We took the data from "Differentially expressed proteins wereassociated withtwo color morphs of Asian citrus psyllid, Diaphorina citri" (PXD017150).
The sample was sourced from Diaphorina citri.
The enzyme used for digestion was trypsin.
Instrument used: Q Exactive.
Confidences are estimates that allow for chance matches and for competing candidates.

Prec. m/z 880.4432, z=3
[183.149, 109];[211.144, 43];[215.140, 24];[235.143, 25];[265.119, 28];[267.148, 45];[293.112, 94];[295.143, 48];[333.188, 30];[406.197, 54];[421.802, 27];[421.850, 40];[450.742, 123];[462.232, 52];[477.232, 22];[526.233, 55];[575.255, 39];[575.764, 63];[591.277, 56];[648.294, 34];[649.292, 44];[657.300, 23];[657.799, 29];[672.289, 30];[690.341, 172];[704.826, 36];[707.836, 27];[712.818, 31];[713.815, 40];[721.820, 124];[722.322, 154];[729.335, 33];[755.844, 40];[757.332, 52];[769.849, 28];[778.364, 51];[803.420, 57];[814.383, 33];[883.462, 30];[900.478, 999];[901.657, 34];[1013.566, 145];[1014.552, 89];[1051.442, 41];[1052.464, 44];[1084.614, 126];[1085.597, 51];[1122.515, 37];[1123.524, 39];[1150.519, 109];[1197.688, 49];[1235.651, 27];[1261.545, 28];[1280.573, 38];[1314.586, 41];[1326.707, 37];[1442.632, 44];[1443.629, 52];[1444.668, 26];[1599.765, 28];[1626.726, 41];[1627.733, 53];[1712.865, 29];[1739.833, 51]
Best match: FFNDNREQVYELALPIVEETGR
Certainty: 99%
Modified residues: none | Calculated mass: 2638.3027 Da | Cleavages seen: 13 of 21 | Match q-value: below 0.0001 | Residues whose order the peaks leave open: N3-Q8, T20-R22
Ion assignments:
  333.188 y3
  462.232 y4
  591.277 y5
  690.341 y6
  803.420 y7
  900.478 y8
  450.742 y8^2
  1013.566 y9
  1084.614 y10
  1197.688 y11
  1326.707 y12
  295.143 b2
  1051.442 b8
  526.233 b8^2
  1150.519 b9
  575.764 b9^2
  657.300 b10^2
  1442.632 b11
  721.820 b11^2
  778.364 b12^2
  1626.726 b13
  1739.833 b14
  883.462 y8-NH3
  648.294 b10-H2O^2
  712.818 b11-H2O^2
  769.849 b12-NH3^2
  267.148 a2
  183.149 int LP-CO
  211.144 int LP
  265.119 int YE-CO
  293.112 int YE
  406.197 int YEL
  477.232 int YELA
  657.799 b10^2+i
  722.322 b11^2+i
  1443.629 b11+i
  1627.733 b13+i